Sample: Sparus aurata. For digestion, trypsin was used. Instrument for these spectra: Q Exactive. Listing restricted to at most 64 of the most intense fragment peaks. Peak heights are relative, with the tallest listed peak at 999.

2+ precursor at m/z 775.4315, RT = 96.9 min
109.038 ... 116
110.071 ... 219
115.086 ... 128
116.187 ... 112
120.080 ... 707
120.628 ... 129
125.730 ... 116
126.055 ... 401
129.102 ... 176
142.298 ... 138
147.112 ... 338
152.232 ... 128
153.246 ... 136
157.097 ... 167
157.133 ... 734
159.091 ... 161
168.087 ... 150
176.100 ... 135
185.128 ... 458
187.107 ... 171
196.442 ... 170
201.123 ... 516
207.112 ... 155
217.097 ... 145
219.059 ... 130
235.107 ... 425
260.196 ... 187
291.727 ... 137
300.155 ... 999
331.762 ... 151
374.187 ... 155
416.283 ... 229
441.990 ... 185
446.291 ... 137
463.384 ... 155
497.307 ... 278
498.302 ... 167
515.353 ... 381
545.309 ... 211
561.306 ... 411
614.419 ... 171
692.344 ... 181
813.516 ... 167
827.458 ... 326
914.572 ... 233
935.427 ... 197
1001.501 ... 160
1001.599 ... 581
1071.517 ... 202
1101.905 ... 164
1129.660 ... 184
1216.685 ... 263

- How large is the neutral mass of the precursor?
  1548.848 Da, calculated as (m/z − 1.00728) × 2.

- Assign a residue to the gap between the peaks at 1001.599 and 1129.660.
  gap=128.061; residue=glutamine (Q); residue mass=128.059

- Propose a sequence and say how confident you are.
  FSVSQSTAQVVGVLK, probability 99%

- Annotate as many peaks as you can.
  120.080 is F immonium | 129.102 is y1-H2O | 147.112 is y1 | 207.112 is a2 | 217.097 is b2-H2O | 235.107 is b2 | 260.196 is y2 | 416.283 is y4 | 515.353 is y5 | 614.419 is y6 | 813.516 is y8 | 914.572 is y9 | 1001.599 is y10 | 1129.660 is y11 | 1216.685 is y12

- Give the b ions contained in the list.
  b2.

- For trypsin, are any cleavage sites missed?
  It has none.

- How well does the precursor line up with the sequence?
  The expected m/z is 775.4329, making the error -1.7 ppm.